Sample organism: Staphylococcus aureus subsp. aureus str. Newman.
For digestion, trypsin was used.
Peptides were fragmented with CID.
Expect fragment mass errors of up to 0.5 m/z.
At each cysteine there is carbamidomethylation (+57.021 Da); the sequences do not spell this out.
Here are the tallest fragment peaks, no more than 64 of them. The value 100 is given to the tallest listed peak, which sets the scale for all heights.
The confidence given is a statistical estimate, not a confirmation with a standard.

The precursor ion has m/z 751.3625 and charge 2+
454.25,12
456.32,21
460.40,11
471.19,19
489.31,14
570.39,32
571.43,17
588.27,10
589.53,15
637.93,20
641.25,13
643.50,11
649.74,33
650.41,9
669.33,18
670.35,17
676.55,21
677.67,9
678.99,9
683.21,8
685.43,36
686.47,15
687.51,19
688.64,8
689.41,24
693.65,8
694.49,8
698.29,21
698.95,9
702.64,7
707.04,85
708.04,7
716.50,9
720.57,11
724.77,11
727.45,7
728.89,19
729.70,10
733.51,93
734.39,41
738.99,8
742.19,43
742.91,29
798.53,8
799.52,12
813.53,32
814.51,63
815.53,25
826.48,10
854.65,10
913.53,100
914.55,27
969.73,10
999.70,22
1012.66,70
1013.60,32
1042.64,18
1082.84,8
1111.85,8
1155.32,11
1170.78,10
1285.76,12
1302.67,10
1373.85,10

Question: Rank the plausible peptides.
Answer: {"KAFIESHWGNQNA": 0.99}

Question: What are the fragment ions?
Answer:
913.53	y_8
707.04	b_12(2+)
742.19	precursor-H2O(2+)
813.53	b_7
914.55	y_8 iso1
689.41	y_6
999.70	b_8
676.55	b_6
687.51	y_12(2+)
1042.64	y_9
589.53	b_5
460.40	b_4
1170.78	b_10
1373.85	y_12
1302.67	y_11
826.48	y_7
677.67	b_6 iso1

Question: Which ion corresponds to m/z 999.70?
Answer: The ion b_8 accounts for m/z 999.70: the first 8 residues (KAFIESHW), charge 1+.

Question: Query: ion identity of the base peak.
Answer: At m/z 913.53 the ion is y_8, which denotes the last 8 residues (SHWGNQNA), charge 1+.

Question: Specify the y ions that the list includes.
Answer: y6, y7, y8, y9, y11 and y12.